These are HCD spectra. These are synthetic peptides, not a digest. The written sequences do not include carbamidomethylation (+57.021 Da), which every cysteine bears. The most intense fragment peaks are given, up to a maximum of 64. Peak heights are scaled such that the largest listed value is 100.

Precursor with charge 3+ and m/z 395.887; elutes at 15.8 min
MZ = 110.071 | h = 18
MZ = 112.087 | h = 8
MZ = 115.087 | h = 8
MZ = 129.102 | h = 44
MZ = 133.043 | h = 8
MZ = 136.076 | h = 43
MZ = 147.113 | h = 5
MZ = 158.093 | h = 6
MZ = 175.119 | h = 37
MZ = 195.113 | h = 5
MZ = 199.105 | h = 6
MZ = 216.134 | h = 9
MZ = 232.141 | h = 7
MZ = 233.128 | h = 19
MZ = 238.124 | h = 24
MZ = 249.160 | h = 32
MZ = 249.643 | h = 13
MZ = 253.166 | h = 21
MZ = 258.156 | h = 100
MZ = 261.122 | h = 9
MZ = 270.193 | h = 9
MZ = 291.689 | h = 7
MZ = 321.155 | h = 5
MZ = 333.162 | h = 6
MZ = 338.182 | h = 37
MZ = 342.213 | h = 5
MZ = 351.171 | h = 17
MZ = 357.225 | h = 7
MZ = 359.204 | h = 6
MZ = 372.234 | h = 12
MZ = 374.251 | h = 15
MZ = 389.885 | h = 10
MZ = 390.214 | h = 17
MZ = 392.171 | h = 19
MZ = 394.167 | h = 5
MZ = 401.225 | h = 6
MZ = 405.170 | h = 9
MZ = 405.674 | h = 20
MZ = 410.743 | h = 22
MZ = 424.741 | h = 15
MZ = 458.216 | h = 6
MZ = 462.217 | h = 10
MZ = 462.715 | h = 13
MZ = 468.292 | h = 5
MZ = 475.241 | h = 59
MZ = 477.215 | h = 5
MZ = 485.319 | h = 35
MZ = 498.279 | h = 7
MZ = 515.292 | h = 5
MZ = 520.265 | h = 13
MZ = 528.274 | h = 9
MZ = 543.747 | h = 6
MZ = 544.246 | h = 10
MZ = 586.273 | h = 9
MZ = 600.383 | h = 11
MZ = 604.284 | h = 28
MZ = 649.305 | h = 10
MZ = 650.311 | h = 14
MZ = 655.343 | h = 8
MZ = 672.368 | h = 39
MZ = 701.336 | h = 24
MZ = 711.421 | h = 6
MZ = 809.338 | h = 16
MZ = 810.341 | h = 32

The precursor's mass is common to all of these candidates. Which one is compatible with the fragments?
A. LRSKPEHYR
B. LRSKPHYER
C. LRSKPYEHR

Answer A: LRSKPEHYR. Ion types: b and y; matched: 13 for A, 8 for B and 8 for C.

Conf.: 99%
Annotation: {"175.119": "y_1", "338.182": "y_2", "475.241": "y_3", "238.124": "y_3^2+", "604.284": "y_4", "701.336": "y_5", "351.171": "y_5^2+", "270.193": "b_2", "357.225": "b_3", "485.319": "b_4", "291.689": "b_5^2+", "711.421": "b_6", "424.741": "b_7^2+", "158.093": "y_1-NH3", "321.155": "y_2-NH3", "458.216": "y_3-NH3", "586.273": "y_4-H2O", "528.274": "y_8-NH3^2+", "253.166": "b_2-NH3", "468.292": "b_4-NH3", "389.885": "precursor-H2O^3+", "390.214": "precursor-NH3^3+", "216.134": "int(SK)", "372.234": "int(RSK)", "110.071": "Imm-H", "112.087": "Imm-R-NH3", "136.076": "Imm-Y"}
Likely interfering peptide: PYICEKCGR (3+, m/z 394.85): y_2 232.141, b_2 261.122, y_3 392.171, y_4 520.265, y_5 649.305, y_6 809.338